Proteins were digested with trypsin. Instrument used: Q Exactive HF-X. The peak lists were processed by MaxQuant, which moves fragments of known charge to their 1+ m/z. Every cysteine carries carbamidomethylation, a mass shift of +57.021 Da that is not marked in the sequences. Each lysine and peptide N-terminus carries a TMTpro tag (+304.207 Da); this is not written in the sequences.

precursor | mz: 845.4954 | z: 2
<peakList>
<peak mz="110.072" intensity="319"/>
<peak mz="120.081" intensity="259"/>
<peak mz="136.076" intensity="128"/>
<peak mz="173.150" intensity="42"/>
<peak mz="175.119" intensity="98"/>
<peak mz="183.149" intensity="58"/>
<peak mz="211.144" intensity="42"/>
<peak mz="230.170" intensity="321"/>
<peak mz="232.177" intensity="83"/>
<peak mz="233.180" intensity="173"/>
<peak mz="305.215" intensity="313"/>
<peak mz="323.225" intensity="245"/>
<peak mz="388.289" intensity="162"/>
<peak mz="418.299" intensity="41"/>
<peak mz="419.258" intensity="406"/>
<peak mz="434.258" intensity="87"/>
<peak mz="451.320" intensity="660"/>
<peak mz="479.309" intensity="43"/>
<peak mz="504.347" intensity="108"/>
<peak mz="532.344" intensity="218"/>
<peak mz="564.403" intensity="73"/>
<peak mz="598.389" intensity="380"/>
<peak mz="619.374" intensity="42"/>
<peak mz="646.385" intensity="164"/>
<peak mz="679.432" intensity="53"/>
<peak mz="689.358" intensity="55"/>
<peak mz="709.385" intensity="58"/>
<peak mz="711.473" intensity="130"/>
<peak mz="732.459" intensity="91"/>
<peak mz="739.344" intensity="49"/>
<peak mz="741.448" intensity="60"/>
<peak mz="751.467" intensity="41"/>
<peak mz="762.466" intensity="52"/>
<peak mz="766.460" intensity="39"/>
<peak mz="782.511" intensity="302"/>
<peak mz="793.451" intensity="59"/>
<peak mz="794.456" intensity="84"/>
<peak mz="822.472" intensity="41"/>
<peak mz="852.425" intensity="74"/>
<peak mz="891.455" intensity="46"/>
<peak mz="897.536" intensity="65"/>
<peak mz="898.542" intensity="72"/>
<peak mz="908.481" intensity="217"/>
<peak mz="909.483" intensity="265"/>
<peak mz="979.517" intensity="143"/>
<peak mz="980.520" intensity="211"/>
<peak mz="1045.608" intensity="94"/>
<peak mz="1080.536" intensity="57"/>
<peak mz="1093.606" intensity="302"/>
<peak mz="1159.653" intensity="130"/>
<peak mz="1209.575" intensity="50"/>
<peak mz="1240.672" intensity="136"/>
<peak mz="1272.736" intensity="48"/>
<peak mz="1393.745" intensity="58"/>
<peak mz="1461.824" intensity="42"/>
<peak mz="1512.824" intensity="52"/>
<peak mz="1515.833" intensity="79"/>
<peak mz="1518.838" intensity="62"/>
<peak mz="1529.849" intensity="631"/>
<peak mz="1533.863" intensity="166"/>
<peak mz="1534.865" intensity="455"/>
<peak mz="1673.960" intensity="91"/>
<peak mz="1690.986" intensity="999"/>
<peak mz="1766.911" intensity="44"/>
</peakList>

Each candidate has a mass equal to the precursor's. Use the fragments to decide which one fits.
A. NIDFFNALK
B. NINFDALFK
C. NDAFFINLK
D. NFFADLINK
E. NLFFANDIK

Best fit: B
Series b and y, matched ions: 4 for A, 11 for B, 3 for C, 2 for D and 5 for E.

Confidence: very strong
Peak identities: 120.08: imm F | 305.22: cleaved tag | 419.26: b(1) | 451.32: y(1) | 504.35: a(2) | 532.34: b(2) | 598.39: y(2) | 646.39: b(3) | 711.47: y(3) | 782.51: y(4) | 793.45: b(4) | 891.46: b(5)-NH3 | 897.54: y(5) | 898.54: y(5) M+1 | 908.48: b(5) | 979.52: b(6)